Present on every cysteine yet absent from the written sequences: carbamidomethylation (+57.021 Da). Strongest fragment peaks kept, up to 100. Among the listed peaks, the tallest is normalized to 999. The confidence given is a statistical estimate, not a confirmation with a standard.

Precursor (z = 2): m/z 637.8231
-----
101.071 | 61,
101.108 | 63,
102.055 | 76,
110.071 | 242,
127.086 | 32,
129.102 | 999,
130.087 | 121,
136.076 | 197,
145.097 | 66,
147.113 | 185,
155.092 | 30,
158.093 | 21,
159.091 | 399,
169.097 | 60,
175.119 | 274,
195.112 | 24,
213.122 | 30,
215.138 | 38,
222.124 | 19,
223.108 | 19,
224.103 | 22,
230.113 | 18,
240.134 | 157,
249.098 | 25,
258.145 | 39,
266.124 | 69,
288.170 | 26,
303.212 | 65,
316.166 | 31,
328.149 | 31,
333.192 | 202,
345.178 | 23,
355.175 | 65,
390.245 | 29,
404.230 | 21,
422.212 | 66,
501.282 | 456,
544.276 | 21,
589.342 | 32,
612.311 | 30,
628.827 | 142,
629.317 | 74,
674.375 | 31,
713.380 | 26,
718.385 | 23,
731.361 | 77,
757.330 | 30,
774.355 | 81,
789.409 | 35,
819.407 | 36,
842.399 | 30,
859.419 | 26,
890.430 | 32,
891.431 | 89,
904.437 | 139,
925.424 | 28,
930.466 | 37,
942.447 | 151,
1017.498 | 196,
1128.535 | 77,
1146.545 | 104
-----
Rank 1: KESAQTEPAWK, probability 99%
Monoisotopic mass: 1273.6303 Da
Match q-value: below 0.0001
From protein: Actin-modulator (DPMN_004108, A0A9D4RVD9)
Protein positions: 81-91
Observed mass: 1273.632 Da
Annotated peaks:
* 147.113 = y1
* 333.192 = y2
* 404.230 = y3
* 501.282 = y4
* 731.361 = y6
* 859.419 = y7
* 930.466 = y8
* 1017.498 = y9
* 1146.545 = y10
* 258.145 = b2
* 345.178 = b3
* 544.276 = b5
* 774.355 = b7
* 942.447 = b9
* 1128.535 = b10
* 129.102 = y1-H2O
* 130.087 = y1-NH3
* 316.166 = y2-NH3
* 612.311 = y5-H2O
* 842.399 = y7-NH3
* 240.134 = b2-H2O
* 328.149 = b3-NH3
* 757.330 = b7-NH3
* 925.424 = b9-NH3
* 101.108 = a1
* 628.827 = prec-H2O++
* 629.317 = prec-NH3++
* 169.097 = int. PA
* 230.113 = int. QT
* 355.175 = int. PAW
* 101.071 = imm. Q
* 102.055 = imm. E
* 159.091 = imm. W

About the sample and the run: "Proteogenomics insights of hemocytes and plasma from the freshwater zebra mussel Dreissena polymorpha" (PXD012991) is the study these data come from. Origin (species): Dreissena polymorpha. Cleavage enzyme: trypsin. Mass spectrometer used: Q Exactive.